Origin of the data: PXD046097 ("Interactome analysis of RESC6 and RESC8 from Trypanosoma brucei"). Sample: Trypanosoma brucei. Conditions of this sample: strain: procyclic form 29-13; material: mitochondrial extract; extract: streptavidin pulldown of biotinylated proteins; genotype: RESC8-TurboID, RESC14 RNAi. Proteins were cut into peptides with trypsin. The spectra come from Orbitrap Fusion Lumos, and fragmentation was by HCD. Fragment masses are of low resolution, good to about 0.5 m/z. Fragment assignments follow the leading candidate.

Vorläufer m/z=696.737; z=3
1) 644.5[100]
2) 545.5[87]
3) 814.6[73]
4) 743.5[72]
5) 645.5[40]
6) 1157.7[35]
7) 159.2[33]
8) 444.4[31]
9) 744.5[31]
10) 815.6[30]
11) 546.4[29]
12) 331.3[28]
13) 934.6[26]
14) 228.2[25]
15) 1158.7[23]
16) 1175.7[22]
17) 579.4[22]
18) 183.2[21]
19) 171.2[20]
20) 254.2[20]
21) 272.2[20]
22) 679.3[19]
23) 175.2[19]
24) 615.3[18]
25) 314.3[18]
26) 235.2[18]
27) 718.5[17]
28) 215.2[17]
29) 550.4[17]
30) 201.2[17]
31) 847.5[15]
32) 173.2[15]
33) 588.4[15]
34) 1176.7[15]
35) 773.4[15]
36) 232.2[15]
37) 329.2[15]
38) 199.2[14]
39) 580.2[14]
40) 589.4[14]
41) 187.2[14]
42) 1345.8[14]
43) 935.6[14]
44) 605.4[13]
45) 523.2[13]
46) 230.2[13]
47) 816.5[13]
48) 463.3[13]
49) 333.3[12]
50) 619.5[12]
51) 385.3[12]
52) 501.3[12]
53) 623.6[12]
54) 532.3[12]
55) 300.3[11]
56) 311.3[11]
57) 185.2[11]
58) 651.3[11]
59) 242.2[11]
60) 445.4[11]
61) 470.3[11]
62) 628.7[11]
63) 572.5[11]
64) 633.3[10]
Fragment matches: y1 at 175.2, y2 at 232.2, y3 at 331.3, y4 at 444.4, y5 at 545.5, y6 at 644.5, y7 at 743.5, y8 at 814.6, b2 at 201.2, b3 at 272.2, b4 at 385.3, b6 at 619.5, b7 at 718.5, b8 at 847.5, b9 at 934.6, b12 at 1175.7, b12++ at 588.4, b14 at 1345.8, y2-NH3 at 215.2, y3-NH3 at 314.3, b2-H2O at 183.2, b3-H2O at 254.2, b12-H2O at 1157.7, b12-H2O++ at 579.4, a2 at 173.2, y4 13C at 445.4, y5 13C at 546.4, y6 13C at 645.5, y7 13C at 744.5, y8 13C at 815.6, b9 13C at 935.6, b12-H2O 13C at 1158.7, b12 13C at 1176.7
Assignment: LSALPHVESPGSVAVVTLVGR
Confidence: very strong, 99%
Chemical formula: C93H158N26O28; Calculated mass: 2087.1739 Da; Share of listed intensity explained: 68%; Cleavages seen: 16 of 20; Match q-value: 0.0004; From protein: Uncharacterized protein (Tb06.4M18.550, Q584T7); Position in protein: 156-176; Protein's organism: Trypanosoma brucei; Residues whose order the peaks leave open: L1-S2, P5-H6, P10-S12